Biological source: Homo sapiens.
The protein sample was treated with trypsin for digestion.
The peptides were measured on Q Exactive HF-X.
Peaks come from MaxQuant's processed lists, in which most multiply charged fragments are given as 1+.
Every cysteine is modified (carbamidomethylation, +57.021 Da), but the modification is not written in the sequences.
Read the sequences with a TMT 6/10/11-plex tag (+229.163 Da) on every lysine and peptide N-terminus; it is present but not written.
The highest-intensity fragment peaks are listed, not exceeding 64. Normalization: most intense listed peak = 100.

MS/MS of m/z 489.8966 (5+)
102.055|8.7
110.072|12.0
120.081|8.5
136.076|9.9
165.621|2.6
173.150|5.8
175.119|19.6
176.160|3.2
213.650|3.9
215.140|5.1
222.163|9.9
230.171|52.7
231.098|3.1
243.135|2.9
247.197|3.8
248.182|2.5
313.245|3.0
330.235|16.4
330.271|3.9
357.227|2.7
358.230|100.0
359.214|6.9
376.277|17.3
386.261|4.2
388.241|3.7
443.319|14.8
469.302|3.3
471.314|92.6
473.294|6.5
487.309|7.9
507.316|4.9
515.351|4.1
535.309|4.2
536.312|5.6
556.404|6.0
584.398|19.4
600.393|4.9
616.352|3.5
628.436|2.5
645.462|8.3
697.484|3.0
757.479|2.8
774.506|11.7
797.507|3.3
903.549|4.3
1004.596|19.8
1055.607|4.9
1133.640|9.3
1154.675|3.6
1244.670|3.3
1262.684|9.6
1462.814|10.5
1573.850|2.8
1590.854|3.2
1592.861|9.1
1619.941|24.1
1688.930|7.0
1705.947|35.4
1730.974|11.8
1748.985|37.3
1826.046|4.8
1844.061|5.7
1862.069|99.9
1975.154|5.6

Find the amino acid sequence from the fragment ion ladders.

With a charge of 5+, the precursor at m/z 489.8966 amounts to 2444.447 Da as a neutral molecule.

y ions read from the C-terminal end; the starting point is water plus a proton (19.018):
y1 175.119: +156.101 = R
y3 645.462: +470.343 = a gap that could be K(+229.16) + L/I
y4 774.506: +129.044 = E
y5 903.549: +129.043 = E
y6 1004.596: +101.047 = T
y7 1133.640: +129.044 = E
y8 1262.684: +129.044 = E
y9 1619.941: +357.257 = K(+229.16)
y10 1748.985: +129.044 = E
y11 1862.069: +113.084 = L/I
y12 1975.154: +113.085 = L/I
Between the last y ion and the whole peptide (MH+): 470.30 = a gap that could be L/I + Q, after taking off the terminal +229.16

The b series goes from the N-terminus, and its starting value is a proton (1.007):
b1 358.230: +357.223 = Q with the terminal +229.16
b2 471.314: +113.084 = L/I
b3 584.398: +113.084 = L/I
b4 697.484: +113.086 = L/I

Putting the steps together: QLLLEKEETEE<gap 470.343>R. This is not a full sequence. Any L could be I.

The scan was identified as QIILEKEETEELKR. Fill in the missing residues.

470.343: LK(+229.16), 470.342 by calculation
Its calculated mass is 2444.446 Da, and the precursor gives 2444.447.

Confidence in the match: 0.99
Peak assignments: 102.055: imm. E | 175.119: y1 | 215.140: int LE-CO | 230.171: tag ion | 231.098: int ET | 243.135: int LE | 330.235: a1 | 358.230: b1 | 443.319: a2 | 469.302: int IILE | 471.314: b2 | 487.309: int EK | 515.351: y2-NH3 | 556.404: a3 | 584.398: b3 | 600.393: int LEK | 616.352: int EKE | 628.436: y3-NH3 | 645.462: y3 | 697.484: b4 | 757.479: y4-NH3 | 774.506: y4 | 903.549: y5 | 1004.596: y6 | 1133.640: y7 | 1244.670: y8-H2O | 1262.684: y8 | 1619.941: y9 | 1730.974: y10-H2O | 1748.985: y10 | 1844.061: y11-H2O | 1862.069: y11 | 1975.154: y12